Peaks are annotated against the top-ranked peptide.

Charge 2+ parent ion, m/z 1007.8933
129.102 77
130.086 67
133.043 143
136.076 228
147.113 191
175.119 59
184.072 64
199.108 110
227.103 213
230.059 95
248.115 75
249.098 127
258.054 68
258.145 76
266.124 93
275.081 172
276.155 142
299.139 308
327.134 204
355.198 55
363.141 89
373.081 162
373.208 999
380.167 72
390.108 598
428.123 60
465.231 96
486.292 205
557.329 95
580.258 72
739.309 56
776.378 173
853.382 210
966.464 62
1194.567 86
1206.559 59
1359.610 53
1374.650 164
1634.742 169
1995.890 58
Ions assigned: 147.113 (y1 +K); 276.155 (y2 +E); 373.208 (y3 +P); 486.292 (y4 +L); 557.329 (y5 +A); 275.081 (b2 +C[Carbamidomethyl]N); 390.108 (b3 +D); 129.102 (y1-H2O); 130.086 (y1-NH3); 258.145 (y2-H2O); 355.198 (y3-H2O); 1359.610 (y12-CH4SO); 739.309 (y13-NH3++); 258.054 (b2-NH3); 373.081 (b3-NH3); 133.043 (a1); 199.108 (internal PE-CO); 227.103 (internal PE)
Likeliest peptide: C[Carbamidomethyl]NDMADNC[Carbamidomethyl]GM[Oxidation]C[Carbamidomethyl]LALPEK 70%; or C[Carbamidomethyl]NDM[Oxidation]ADNC[Carbamidomethyl]GMC[Carbamidomethyl]LALPEK 15%

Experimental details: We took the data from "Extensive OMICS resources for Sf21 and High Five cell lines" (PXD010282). Species in the dataset: Spodoptera frugiperda and Trichoplusia ni. The protease here was trypsin. Note that fragments of known charge are reported as if singly charged.